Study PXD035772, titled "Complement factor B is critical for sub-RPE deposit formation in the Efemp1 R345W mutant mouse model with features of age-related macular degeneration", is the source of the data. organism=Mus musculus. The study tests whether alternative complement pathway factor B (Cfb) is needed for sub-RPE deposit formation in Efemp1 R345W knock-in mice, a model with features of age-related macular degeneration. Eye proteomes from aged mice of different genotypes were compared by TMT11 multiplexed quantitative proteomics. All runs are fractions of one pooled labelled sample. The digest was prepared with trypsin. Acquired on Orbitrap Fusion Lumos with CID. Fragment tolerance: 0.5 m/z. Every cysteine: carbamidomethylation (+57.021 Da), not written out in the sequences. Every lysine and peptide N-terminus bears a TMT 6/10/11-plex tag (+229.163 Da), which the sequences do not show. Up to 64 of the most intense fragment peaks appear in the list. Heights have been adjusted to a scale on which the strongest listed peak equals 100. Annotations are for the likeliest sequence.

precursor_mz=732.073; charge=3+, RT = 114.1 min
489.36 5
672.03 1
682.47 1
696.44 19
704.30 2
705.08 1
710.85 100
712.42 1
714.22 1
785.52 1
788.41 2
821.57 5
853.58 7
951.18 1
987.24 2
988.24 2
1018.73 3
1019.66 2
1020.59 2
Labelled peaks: 489.36: y2 +LK, 853.58: b14²⁺, 821.57: y13-H2O²⁺
Potential peptides:
* GFTM[+15.9949]QQAAGLRPSDLK - low, 60%
Measured neutral mass: 2193.197 Da